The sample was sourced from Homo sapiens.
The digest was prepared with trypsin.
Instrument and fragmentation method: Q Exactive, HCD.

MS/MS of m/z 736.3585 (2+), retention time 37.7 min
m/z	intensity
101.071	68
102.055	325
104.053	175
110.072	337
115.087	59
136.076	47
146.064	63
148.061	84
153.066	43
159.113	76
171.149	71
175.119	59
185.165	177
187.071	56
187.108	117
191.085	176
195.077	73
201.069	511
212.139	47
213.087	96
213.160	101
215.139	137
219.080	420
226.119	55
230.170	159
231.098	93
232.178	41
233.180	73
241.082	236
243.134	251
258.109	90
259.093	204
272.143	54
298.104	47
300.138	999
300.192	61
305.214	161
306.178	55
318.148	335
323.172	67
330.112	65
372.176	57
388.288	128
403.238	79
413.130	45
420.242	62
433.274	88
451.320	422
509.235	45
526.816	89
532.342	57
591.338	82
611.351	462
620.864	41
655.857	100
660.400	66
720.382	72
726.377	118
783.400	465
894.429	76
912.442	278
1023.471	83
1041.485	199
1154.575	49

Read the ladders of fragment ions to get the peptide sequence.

The 2+ precursor ion, m/z 736.3585, has neutral mass 1470.702 Da.

y series read C-terminus first; origin at water plus a proton (19.018):
y1 451.320: +432.302 = K(+304.21)
y2 611.351: +160.031 = C(+57.02)
y3 726.377: +115.026 = D
y4 783.400: +57.023 = G
y5 912.442: +129.042 = E
y6 1041.485: +129.043 = E
y7 1154.575: +113.090 = L/I
Going from the last y ion to the whole peptide (MH+): 317.13 = possibly M + W (order not shown)

b series, N-terminal residue first, counted from a proton (1.007):
b2 219.080: +218.073 = possibly A + M(+15.99), or M + S (order not shown)
b3 318.148: +99.068 = V

Putting the steps together: <218.073>VLEEGDC(cam)K(tmtpro). This is not a full sequence. L stands for leucine or isoleucine, which have the same mass.

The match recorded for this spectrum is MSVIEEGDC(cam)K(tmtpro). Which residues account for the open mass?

218.073: MS, 218.073 by calculation
Whole peptide: calculated 1470.702 Da, measured 1470.702.

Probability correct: 99%
Explained peaks:
  102.06 imm E
  104.05 imm M
  159.11 SV-CO internal
  185.17 VI-CO internal
  187.07 EG internal
  187.11 SV internal
  191.09 a_2
  201.07 b_2-H2O
  213.16 VI internal
  215.14 IE-CO internal
  219.08 b_2
  231.10 EE-CO internal
  241.08 EE-H2O internal
  243.13 IE internal
  259.09 EE internal
  300.14 b_3-H2O
  300.19 SVI internal
  305.21 whole tag
  318.15 b_3
  372.18 IEE internal
  451.32 y_1
  611.35 y_2
  726.38 y_3
  783.40 y_4
  894.43 y_5-H2O
  912.44 y_5
  1023.47 y_6-H2O
  1041.49 y_6
  1154.58 y_7